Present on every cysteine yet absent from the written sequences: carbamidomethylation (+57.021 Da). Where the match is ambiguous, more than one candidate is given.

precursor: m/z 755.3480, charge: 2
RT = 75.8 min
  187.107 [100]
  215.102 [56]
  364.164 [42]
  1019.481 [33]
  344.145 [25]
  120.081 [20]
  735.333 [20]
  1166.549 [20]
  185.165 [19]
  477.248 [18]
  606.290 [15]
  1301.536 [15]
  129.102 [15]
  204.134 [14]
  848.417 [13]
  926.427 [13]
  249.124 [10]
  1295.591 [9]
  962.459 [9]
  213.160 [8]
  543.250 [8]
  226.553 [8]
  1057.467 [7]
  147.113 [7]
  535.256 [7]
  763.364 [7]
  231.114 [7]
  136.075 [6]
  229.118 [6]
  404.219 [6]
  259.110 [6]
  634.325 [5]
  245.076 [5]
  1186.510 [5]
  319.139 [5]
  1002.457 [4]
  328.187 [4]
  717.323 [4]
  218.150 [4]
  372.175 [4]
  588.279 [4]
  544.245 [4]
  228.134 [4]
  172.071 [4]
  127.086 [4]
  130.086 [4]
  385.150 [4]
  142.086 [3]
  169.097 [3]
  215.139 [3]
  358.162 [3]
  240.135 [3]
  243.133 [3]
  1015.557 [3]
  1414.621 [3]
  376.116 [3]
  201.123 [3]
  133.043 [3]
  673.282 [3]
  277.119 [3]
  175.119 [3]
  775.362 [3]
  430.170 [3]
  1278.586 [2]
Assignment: DVEFGNLEEICGK (99%)
Modifications: only the fixed ones; Elemental formula: C64H100N16O24S; Precursor mass error: -0.2 ppm; From protein: 1-deoxy-D-xylulose-5-phosphate synthase (dxs, H9U9M2); Protein positions: 477-489; Observed mass: 1508.681 Da; Order not fixed by the main ion series: D1-V2
Assignments: F immonium = 120.081, y1-H2O = 129.102, y1-NH3 = 130.086, C(cam) immonium = 133.043, y1 = 147.113, internal GN = 172.071, a2 = 187.107, internal VE-CO = 201.123, y2 = 204.134, b2 = 215.102, internal LE-CO = 215.139, internal NL = 228.134, internal VE = 229.118, internal LE = 243.133, internal EF-CO = 249.124, internal EF = 277.119, internal FGN = 319.139, b3 = 344.145, y3 = 364.164, internal LEE = 372.175, y4 = 477.248, y5-H2O = 588.279, y5 = 606.290, y6-H2O = 717.323, y6 = 735.333, b7 = 775.362, y7 = 848.417, y8 = 962.459, y9-NH3 = 1002.457, y9 = 1019.481, y10 = 1166.549, y11 = 1295.591

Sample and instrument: The origin of the sample is Fervidobacterium pennivorans DSM 9078. Recorded for this sample: strain: DSM 9078; genome: CP003260. The sample was digested using trypsin. The instrument used was Orbitrap Exploris 480.